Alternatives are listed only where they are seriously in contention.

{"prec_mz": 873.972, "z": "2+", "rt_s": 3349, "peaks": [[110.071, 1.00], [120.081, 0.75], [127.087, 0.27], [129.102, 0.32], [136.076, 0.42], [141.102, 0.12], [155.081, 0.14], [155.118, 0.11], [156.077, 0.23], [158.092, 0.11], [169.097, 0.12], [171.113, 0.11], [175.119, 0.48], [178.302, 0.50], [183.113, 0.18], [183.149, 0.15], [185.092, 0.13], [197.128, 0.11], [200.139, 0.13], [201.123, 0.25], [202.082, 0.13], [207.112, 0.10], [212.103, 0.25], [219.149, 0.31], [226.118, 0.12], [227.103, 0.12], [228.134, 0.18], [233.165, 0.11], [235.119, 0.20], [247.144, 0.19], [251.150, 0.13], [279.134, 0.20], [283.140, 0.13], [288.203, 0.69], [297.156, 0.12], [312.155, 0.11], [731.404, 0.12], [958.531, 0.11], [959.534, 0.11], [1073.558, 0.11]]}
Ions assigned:
- immonium F, 120.081
- y1-NH3, 158.092
- y1, 175.119
- a2, 219.149
- b2, 247.144
- y2, 288.203
- y7, 731.404
- y9, 958.531
- y9 isotope, 959.534
- b10, 1073.558
Plausible peptides:
1. VFISNIDNLGATVDLR (strong, 85%)
2. something unlisted (very weak, 15%)
Mods: none; Formula: C77H127N21O25; Calculated mass: 1745.9312 Da; Share of listed intensity explained: 33%; Protein match: UTP--glucose-1-phosphate uridylyltransferase (O3P69_007619, A0AAW0UWT4); Species: Scylla paramamosain; Cleavage: one end was not made by the enzyme; Order taken from the database: V1-F2, I3-D7, N8-L9, A11-D14

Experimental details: Sampled organism(s): Scylla paramamosain. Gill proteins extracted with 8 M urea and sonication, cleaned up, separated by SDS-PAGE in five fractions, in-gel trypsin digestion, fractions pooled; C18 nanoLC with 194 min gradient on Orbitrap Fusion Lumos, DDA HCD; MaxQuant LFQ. enzyme=trypsin. Mass spectrometer: Orbitrap Fusion Lumos. Fragmentation method: HCD.